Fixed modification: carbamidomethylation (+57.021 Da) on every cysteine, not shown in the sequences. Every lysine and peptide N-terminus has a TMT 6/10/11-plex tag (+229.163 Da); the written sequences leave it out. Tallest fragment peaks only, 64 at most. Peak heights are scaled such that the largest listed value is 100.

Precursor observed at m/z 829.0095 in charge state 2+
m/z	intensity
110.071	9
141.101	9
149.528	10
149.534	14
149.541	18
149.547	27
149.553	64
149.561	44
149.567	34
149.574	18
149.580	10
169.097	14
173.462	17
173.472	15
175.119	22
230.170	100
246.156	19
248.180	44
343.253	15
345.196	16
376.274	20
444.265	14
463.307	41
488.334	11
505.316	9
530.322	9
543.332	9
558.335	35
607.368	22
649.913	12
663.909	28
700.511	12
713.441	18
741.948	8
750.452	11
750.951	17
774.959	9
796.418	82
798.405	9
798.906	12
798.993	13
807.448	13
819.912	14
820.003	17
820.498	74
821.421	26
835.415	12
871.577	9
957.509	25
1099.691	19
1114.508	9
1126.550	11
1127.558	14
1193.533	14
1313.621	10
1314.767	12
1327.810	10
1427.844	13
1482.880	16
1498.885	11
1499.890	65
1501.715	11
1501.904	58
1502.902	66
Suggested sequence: LKGNVEGGIVGR
Posterior probability: 99%
Could also be: none found
Modified residues: only the fixed ones
Chemical formula: C67[13C]8H131N19[15N]2O20
Calculated monoisotopic mass: 1656.0088 Da
Source protein: Ubiquinone biosynthesis protein (CTHT_0048540, G0SB15)
Protein's organism: Chaetomium thermophilum
Peak identities:
y1: 175.119
whole tag: 230.170
b1: 343.253
y6: 558.335
b8^2: 607.368
b9^2: 663.909
b2: 700.511
b10^2: 713.441
b11^2: 741.948
precursor-18^2: 820.003
precursor-17^2: 820.498
b4: 871.577
y10: 957.509
b6: 1099.691
y11: 1314.767

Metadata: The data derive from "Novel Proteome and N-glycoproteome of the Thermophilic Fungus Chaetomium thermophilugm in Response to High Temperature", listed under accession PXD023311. The sample analysed here came from Thermochaetoides thermophila. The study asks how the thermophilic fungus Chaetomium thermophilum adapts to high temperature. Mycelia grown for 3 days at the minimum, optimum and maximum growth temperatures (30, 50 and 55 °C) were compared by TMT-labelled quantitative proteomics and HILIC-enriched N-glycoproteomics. Recorded for this sample: strain: CGMCC 3.17990; material: mycelium; medium: CCM medium; time: 3 days growth; temperature: 30, 50 and 55 °C mixed in one TMT set; fraction: 3. Enzyme: trypsin. The fragmentation method was HCD, and the measurements were made on Q Exactive Plus.